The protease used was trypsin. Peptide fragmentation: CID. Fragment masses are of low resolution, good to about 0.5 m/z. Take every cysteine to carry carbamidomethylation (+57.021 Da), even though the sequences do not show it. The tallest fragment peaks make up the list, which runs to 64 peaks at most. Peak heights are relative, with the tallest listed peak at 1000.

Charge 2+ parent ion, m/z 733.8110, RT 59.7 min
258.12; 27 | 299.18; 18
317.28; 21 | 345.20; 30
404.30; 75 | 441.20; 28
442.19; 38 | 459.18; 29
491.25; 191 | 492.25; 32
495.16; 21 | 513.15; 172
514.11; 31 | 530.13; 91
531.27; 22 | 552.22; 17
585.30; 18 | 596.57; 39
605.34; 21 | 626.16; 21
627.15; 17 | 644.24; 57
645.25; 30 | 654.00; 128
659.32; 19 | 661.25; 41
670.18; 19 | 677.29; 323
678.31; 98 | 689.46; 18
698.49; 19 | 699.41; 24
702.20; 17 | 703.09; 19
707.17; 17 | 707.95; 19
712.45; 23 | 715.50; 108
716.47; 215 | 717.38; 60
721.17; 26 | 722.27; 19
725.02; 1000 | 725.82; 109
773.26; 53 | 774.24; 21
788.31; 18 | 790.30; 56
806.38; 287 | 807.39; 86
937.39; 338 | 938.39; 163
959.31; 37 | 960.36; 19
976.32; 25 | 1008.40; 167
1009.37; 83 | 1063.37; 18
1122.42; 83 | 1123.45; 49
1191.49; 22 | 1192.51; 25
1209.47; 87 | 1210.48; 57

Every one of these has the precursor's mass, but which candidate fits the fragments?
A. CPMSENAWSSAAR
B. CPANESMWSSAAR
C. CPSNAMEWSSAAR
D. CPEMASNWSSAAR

C: CPSNAMEWSSAAR.

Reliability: 99%
Ions assigned: 725.02 [p-H2O++], 937.39 [y8], 677.29 [y6], 806.38 [y7], 491.25 [y5], 513.15 [b5-NH3], 1008.40 [y9], 938.39 [y8 13C], 654.00 [y12++], 678.31 [y6 13C], 530.13 [b5], 1209.47 [y11], 807.39 [y7 13C], 1009.37 [y9 13C], 1122.42 [y10], 404.30 [y4], 644.24 [b6-NH3], 1210.48 [y11 13C], 790.30 [b7], 773.26 [b7-NH3], 1123.45 [y10 13C], 661.25 [b6], 442.19 [b4-NH3], 959.31 [b8-NH3], 492.25 [y5 13C], 514.11 [b5-NH3 13C], 645.25 [b6-NH3 13C], 345.20 [b3], 459.18 [b4], 441.20 [b4-H2O], 258.12 [b2], 976.32 [b8], 1192.51 [y11-NH3], 1191.49 [y11-H2O], 531.27 [b5 13C], 605.34 [y11++], 774.24 [b7-NH3 13C], 960.36 [b8-NH3 13C], 659.32 [y6-H2O], 788.31 [y7-H2O], 299.18 [y3-H2O], 1063.37 [b9]